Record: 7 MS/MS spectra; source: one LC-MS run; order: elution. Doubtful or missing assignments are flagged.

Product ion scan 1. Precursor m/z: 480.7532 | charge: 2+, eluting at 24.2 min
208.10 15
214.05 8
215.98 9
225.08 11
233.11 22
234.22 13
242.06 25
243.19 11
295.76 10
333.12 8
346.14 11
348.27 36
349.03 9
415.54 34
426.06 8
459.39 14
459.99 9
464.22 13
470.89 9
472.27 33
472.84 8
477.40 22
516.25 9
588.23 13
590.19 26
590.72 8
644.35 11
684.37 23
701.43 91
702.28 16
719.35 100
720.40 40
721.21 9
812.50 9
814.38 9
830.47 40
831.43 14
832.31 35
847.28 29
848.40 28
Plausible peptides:
1. IQELENSK | 0.98
Annotation: 214.05 is a2; 225.08 is b2-NH3; 242.06 is b2; 295.76 is y5^2; 348.27 is y3; 477.40 is y4; 590.19 is y5; 719.35 is y6; 720.40 is y6+i; 814.38 is b7; 847.28 is y7

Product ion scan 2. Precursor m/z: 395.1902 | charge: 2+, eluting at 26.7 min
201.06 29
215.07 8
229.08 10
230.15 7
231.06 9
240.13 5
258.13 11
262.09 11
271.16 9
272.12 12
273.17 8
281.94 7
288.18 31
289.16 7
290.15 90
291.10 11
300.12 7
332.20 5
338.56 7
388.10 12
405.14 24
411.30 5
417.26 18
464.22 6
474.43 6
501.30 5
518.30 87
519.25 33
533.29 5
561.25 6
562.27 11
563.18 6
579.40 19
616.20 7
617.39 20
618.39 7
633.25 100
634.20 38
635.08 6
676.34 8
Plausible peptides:
1. GVDIDDR | 0.80
Annotation: 272.12 is b3; 290.15 is y2; 388.10 is y3-NH3; 405.14 is y3; 501.30 is y4-NH3; 518.30 is y4; 519.25 is y4+i; 616.20 is y5-NH3; 633.25 is y5; 634.20 is y5+i

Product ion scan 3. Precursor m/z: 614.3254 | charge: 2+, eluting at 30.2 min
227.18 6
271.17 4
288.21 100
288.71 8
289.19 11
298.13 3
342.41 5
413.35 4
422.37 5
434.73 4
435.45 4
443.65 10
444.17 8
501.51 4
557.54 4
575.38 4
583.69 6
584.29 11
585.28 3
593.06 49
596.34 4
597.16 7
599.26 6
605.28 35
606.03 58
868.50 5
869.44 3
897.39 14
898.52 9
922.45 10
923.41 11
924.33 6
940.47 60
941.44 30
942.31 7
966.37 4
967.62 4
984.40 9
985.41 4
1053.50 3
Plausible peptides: unassigned

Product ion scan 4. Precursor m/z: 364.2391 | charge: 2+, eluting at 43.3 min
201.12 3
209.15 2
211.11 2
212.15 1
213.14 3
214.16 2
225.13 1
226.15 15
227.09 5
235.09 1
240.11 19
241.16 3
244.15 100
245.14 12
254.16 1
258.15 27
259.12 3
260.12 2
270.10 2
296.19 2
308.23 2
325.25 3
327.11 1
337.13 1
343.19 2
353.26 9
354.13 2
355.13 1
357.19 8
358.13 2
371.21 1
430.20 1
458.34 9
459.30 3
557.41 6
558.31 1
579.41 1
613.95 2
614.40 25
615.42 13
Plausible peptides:
1. LGVTLPK | 0.75
2. LVGTIPK | 0.10
More than one sequence is compatible with the scan.
Annotation, taking the likeliest candidate: 226.15 is y2-H2O; 244.15 is y2; 270.10 is b3; 343.19 is a4; 353.26 is b4-H2O; 354.13 is b4-H2O+i; 357.19 is y3; 358.13 is y3+i; 458.34 is y4; 459.30 is y4+i; 557.41 is y5; 558.31 is y5+i; 614.40 is y6; 615.42 is y6+i

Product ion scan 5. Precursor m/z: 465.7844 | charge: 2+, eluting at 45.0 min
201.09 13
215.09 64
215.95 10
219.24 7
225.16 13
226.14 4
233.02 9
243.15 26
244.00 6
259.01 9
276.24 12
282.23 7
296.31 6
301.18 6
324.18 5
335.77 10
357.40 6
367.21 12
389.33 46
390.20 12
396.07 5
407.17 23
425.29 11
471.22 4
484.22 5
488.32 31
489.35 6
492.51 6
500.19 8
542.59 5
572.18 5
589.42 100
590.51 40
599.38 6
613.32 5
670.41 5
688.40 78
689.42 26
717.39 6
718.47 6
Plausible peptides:
1. ELVSITLR | 0.55
Annotation: 215.09 is a2; 225.16 is b2-H2O; 243.15 is b2; 324.18 is b3-H2O; 335.77 is y6-H2O^2; 389.33 is y3; 390.20 is y3+i; 484.22 is y4-H2O; 589.42 is y5; 590.51 is y5+i; 670.41 is y6-H2O; 688.40 is y6; 689.42 is y6+i

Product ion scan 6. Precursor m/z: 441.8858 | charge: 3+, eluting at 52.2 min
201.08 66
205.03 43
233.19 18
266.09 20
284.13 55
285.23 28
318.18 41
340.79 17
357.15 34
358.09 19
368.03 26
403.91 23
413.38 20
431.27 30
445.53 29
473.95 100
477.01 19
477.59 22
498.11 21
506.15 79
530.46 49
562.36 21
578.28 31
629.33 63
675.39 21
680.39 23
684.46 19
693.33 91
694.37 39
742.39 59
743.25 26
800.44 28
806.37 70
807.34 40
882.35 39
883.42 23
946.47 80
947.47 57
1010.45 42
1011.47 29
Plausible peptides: unidentified

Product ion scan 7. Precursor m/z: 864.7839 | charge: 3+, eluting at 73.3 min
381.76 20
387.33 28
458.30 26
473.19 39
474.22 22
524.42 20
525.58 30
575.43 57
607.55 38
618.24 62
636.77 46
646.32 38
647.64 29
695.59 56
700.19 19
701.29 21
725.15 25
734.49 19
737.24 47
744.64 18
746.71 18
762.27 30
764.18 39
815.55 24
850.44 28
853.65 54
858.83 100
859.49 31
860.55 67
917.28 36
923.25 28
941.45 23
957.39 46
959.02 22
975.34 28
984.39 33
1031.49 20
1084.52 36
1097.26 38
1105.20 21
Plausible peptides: not identified

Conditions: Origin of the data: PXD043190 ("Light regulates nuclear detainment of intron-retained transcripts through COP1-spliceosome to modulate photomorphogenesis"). organism=Arabidopsis thaliana. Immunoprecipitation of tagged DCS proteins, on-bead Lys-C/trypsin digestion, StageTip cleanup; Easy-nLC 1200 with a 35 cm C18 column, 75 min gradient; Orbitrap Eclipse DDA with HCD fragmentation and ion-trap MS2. Sample conditions: genotype: DCS5 overexpression (YFP tag); treatment: immunoprecipitation bait DCS5 (YFP tag). Peptides were generated by digestion with trypsin. MS2 fragmentation method: HCD. Fragment masses are of low resolution, good to about 0.5 m/z.